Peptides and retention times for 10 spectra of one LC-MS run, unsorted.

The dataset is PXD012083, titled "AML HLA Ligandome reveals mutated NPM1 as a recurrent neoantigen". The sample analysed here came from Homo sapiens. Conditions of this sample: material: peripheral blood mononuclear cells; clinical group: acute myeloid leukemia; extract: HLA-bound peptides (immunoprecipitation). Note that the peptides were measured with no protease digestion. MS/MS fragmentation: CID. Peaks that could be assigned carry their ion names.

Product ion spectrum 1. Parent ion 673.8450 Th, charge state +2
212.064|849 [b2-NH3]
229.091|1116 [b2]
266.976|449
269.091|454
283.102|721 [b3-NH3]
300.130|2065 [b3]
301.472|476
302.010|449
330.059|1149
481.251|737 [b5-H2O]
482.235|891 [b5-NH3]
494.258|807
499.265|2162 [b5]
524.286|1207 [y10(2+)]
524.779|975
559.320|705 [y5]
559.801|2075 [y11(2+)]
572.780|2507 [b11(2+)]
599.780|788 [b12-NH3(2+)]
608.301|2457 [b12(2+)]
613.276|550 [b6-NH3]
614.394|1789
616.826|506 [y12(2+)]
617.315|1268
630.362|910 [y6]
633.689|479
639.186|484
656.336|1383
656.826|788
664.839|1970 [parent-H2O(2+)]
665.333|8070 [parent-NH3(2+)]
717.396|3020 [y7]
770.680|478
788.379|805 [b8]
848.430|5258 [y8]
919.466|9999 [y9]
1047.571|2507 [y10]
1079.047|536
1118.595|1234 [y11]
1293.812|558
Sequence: NNAKAMSARAEAI (confidence 0.99)
RT (min): 50.7

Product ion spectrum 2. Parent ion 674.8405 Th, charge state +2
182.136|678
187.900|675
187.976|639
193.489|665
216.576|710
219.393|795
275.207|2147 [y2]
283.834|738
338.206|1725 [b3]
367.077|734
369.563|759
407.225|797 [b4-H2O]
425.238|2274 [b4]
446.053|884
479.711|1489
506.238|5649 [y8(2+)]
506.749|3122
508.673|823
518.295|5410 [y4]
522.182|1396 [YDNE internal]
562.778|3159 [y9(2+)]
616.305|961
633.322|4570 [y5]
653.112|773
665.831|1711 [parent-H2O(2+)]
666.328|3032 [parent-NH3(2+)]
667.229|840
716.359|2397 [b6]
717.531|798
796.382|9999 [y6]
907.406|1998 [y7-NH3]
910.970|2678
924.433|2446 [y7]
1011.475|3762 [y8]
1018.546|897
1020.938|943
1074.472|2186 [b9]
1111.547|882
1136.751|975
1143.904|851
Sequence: (pyro)-QLLSQYDNEKK (confidence 0.99)
RT (min): 78.1

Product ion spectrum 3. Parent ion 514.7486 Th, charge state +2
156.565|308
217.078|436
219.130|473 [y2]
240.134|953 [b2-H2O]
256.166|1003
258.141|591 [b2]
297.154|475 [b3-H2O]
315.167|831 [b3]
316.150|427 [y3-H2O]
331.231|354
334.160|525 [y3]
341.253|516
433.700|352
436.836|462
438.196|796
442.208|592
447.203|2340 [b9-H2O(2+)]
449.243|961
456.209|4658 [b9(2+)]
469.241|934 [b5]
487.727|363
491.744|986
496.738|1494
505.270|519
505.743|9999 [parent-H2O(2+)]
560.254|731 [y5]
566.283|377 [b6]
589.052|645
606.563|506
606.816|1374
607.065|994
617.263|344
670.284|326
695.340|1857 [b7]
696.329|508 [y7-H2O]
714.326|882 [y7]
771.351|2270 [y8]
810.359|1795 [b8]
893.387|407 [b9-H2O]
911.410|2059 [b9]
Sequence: KEGPGPEDTV (confidence 0.99)
RT (min): 37.7

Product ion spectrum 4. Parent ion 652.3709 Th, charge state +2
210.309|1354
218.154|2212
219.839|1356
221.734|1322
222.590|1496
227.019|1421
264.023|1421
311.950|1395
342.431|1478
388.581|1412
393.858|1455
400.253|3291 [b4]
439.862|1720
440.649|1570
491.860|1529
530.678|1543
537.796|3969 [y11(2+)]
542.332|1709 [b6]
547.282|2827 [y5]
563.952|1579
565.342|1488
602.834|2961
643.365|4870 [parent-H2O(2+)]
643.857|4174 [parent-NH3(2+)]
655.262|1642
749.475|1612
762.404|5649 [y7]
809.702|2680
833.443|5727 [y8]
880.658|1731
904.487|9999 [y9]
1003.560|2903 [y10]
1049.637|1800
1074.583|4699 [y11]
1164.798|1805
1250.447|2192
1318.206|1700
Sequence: TKAVAASKERSGV (confidence 0.99)
RT (min): 18.3

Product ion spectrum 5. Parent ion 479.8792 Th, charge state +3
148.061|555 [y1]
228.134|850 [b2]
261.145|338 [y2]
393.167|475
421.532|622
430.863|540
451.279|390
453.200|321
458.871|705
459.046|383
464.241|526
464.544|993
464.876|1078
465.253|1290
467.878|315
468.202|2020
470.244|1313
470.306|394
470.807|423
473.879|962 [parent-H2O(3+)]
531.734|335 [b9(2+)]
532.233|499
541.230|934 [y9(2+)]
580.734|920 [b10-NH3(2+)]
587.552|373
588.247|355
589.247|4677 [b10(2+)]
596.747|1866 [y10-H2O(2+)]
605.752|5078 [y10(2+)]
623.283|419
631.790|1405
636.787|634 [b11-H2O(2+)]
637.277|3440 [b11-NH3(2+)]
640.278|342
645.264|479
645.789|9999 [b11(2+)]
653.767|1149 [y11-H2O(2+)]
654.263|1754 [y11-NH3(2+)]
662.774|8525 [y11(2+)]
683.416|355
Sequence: INETSQHHDDLE (confidence 0.99)
RT (min): 32.3

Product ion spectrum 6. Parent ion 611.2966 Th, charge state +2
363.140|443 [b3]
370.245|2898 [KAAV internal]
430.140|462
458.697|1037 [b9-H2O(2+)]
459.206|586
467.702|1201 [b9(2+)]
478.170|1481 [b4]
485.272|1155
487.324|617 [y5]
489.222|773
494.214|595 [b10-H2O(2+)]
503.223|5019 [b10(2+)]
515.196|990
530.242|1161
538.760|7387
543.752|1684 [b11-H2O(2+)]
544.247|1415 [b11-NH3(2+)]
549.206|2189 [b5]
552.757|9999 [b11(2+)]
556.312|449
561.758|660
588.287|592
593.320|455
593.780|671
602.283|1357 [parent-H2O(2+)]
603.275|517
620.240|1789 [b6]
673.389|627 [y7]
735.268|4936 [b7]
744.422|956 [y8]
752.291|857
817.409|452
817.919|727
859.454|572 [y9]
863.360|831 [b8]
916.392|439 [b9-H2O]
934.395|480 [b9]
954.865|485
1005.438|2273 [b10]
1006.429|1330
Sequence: (pyro)-QNHDAADKAAVV (confidence 0.99)
RT (min): 41.9

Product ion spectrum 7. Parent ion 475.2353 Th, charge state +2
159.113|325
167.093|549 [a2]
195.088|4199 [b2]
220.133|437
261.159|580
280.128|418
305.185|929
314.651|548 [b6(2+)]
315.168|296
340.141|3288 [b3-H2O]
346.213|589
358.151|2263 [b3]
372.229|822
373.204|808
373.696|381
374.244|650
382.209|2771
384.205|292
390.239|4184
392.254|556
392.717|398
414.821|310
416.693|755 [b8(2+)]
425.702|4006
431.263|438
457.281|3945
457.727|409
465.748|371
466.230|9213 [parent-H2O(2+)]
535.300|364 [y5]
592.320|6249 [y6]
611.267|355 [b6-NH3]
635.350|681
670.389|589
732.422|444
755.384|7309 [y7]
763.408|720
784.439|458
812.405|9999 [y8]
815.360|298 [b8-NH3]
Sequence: HGYGGRFGV (confidence 0.99)
RT (min): 57.3

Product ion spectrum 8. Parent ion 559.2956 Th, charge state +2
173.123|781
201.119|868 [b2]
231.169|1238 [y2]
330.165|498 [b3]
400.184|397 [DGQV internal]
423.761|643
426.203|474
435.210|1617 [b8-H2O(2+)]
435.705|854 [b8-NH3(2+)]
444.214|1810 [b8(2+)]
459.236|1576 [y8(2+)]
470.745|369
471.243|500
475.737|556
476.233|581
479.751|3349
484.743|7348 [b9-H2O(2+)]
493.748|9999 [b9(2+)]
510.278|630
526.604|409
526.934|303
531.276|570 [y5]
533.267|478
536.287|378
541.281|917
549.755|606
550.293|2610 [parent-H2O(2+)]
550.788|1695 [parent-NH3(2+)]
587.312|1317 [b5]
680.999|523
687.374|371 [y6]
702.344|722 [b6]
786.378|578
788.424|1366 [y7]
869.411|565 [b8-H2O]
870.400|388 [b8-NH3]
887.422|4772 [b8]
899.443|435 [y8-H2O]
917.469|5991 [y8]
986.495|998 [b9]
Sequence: TVETRDGQVI (confidence 0.99)
RT (min): 50.2

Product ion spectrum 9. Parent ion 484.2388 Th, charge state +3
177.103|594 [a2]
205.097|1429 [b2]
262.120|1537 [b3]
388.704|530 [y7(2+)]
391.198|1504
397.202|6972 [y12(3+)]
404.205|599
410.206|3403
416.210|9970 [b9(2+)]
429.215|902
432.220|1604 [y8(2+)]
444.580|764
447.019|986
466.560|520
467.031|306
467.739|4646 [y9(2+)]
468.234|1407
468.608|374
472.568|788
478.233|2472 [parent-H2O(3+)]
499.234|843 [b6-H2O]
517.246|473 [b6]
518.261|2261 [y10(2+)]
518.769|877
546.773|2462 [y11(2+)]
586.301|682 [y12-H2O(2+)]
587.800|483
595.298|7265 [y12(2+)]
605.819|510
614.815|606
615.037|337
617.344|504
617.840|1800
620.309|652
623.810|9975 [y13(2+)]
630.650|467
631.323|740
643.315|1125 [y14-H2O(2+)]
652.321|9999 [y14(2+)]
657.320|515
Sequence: FGGPGTASRPSSSRS (confidence 0.99)
RT (min): 29.2

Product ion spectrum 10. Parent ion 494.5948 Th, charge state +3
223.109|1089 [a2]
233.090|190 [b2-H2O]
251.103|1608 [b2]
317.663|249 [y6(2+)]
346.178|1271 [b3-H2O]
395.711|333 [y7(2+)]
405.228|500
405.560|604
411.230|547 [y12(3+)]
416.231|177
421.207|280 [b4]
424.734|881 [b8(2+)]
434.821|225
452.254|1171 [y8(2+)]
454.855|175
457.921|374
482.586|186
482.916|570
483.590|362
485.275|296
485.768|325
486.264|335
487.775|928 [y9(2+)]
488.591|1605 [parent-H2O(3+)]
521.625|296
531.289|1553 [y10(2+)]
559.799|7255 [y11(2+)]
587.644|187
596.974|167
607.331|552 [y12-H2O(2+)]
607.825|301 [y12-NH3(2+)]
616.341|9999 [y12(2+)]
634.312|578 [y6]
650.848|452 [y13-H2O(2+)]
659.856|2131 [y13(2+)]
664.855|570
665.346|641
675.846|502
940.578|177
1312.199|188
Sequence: YSLGSALRPSTSRS (confidence 0.99)
RT (min): 71.3